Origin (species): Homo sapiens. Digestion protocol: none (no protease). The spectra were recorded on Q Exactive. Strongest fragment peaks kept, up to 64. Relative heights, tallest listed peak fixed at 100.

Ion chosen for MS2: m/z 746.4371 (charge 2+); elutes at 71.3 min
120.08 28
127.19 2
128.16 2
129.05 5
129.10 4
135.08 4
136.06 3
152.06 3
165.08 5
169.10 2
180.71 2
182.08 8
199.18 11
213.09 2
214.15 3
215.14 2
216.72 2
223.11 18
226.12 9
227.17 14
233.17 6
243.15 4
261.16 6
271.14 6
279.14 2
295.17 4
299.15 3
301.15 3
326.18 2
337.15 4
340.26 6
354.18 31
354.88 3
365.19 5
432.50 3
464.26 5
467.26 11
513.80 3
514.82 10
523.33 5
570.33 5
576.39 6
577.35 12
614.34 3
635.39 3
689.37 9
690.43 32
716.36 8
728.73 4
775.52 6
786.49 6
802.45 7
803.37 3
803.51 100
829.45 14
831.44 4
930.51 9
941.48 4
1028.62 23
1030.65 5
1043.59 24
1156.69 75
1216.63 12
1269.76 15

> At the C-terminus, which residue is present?
G, that is, glycine.

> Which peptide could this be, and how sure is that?
LLLVHNLPQQLFG
Confidence: 0.99

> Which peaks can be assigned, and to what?
223.11 → y2 +FG
689.37 → y6
802.45 → y7 +L
227.17 → b2 +LL
340.26 → b3 +L
576.39 → b5 +VH
690.43 → b6 +N
803.51 → b7 +L
1028.62 → b9 +PQ
514.82 → b9++
1156.69 → b10 +Q
1269.76 → b11 +L
635.39 → b11++
786.49 → b7-NH3
570.33 → b10-NH3++
199.18 → a2
775.52 → a7
226.12 → internal PQ
233.17 → internal LF-CO
261.16 → internal LF
354.18 → internal PQQ
365.19 → internal HNL
464.26 → internal LVHN
467.26 → internal LPQQ
120.08 → imm F

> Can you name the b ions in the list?
b2, b3, b5, b6, b7, b9, b10 and b11.

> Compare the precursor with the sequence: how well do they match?
The error is -0.9 ppm relative to the theoretical m/z of 746.4377.

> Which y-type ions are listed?
y2, y6 and y7.